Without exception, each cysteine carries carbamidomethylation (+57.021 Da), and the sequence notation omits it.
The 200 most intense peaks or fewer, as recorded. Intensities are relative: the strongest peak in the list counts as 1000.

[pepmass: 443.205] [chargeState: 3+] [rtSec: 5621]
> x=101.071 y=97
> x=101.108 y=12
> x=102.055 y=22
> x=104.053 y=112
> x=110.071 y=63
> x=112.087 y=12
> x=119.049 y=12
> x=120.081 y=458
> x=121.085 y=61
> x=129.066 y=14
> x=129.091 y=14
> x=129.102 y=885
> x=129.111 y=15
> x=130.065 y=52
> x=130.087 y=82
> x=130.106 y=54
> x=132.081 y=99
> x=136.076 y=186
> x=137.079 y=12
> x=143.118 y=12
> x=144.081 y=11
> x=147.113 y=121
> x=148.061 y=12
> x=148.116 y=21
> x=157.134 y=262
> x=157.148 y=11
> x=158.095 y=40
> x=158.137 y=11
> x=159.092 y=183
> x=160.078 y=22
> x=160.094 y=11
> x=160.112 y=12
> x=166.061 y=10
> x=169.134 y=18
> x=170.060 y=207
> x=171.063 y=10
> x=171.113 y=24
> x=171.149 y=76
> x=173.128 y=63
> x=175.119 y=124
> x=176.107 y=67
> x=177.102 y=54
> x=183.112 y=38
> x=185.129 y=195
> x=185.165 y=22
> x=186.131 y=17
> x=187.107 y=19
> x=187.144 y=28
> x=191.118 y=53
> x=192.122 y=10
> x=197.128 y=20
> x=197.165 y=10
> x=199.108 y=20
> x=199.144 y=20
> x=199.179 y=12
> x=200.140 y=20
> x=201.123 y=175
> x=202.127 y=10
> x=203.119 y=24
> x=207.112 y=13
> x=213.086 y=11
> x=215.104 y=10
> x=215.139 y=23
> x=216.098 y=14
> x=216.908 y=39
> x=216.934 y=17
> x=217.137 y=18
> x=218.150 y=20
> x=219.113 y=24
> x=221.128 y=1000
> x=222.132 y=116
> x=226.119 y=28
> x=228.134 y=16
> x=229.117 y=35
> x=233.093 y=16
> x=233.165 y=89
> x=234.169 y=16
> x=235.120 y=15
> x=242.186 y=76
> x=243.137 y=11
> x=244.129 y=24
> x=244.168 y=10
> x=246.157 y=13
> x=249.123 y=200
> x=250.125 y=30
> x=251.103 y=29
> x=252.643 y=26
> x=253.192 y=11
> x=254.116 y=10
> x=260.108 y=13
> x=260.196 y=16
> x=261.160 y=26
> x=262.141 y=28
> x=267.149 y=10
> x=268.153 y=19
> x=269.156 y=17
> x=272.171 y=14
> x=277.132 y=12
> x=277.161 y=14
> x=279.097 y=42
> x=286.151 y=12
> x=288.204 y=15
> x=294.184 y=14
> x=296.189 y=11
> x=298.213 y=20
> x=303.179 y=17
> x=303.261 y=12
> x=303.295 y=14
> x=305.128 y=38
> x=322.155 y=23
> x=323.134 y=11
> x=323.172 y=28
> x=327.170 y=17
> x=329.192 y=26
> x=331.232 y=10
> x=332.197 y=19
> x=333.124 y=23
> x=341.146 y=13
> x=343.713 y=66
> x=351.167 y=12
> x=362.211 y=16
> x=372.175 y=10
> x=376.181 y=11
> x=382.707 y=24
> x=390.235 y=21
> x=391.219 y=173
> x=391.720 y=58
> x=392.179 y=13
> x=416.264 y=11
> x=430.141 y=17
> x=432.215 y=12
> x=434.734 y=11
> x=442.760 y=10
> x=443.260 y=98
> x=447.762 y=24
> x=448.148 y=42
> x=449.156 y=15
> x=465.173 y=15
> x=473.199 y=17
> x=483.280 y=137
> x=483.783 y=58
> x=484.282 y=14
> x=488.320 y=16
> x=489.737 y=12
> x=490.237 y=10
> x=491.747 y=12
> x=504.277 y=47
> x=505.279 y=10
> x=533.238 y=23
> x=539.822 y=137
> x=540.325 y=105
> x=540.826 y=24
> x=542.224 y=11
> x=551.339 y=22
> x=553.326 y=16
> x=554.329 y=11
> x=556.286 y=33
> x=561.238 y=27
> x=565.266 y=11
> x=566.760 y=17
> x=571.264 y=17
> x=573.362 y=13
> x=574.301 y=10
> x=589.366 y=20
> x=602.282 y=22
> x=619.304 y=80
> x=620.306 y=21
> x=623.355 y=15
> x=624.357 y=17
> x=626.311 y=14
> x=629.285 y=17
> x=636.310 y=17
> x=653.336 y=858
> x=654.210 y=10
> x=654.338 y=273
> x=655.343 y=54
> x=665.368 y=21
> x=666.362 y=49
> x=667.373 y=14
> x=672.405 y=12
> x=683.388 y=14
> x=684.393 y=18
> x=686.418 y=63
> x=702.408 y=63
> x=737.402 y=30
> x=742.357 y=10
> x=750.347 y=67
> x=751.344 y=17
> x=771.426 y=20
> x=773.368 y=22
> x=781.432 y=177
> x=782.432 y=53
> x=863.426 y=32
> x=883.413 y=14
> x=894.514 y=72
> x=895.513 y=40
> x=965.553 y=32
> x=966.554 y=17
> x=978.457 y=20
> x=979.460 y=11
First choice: WYDLMDNKDK (prob. 90%)
Modified residues: none | Chemical formula: C59H86N14O19S | Calculated mass: 1326.5914 Da | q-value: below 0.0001 | Taxon: Homo sapiens | Precursor neutral mass: 1326.593 Da | Order not fixed by the main ion series: none
Peak assignments: 147.113 [y1]; 262.141 [y2]; 390.235 [y3]; 504.277 [y4]; 252.643 [y4++]; 619.304 [y5]; 750.347 [y6]; 863.426 [y7]; 432.215 [y7++]; 978.457 [y8]; 489.737 [y8++]; 571.264 [y9++]; 465.173 [b3]; 129.102 [y1-H2O]; 130.087 [y1-NH3]; 244.129 [y2-H2O]; 187.107 [y3-NH3++]; 602.282 [y5-NH3]; 322.155 [a2]; 101.108 [imm K]; 104.053 [imm M]; 136.076 [imm Y]; 159.092 [imm W]; 137.079 [imm Y isotope]; 148.116 [y1 isotope]; 160.094 [imm W isotope]; 490.237 [y8++ isotope]; 505.279 [y4 isotope]; 620.306 [y5 isotope]; 751.344 [y6 isotope]; 979.460 [y8 isotope]

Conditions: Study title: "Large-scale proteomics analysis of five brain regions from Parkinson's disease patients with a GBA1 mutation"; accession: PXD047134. Taxon: Homo sapiens. Recorded for this sample: material: brain tissue; clinical group: control. Cleavage enzyme: trypsin. These are HCD spectra acquired on Q Exactive HF.